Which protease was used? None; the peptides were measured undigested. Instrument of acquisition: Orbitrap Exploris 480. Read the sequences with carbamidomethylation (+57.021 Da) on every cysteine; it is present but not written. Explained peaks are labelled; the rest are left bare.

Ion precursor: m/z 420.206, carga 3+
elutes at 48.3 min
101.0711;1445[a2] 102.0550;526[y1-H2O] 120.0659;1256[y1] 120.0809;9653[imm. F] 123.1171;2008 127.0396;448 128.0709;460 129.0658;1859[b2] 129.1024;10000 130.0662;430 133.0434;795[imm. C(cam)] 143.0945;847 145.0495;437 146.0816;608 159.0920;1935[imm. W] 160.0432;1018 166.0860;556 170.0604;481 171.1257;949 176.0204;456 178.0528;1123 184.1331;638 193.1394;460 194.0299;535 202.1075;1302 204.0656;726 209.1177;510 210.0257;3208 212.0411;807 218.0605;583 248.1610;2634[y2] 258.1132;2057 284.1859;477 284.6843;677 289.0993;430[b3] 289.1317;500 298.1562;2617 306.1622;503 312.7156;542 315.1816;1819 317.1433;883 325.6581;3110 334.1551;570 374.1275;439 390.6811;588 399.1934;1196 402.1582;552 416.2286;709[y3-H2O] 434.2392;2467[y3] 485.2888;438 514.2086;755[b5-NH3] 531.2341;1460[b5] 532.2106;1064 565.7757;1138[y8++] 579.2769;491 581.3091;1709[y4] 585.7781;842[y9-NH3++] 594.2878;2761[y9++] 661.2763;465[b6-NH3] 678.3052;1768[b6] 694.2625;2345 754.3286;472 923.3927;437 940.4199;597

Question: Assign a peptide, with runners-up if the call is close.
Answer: AGCKNFFWKT (confident)

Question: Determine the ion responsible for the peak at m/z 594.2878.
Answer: The peak at m/z 594.2878 comes from y9++, that is, the last 9 residues (GCKNFFWKT), charge 2+.

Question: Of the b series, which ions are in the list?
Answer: b2, b3, b5 and b6.

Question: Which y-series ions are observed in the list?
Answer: y1, y2, y3, y4, y8 and y9.

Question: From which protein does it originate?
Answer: Somatostatin (SST, P61278), residues 103 to 112.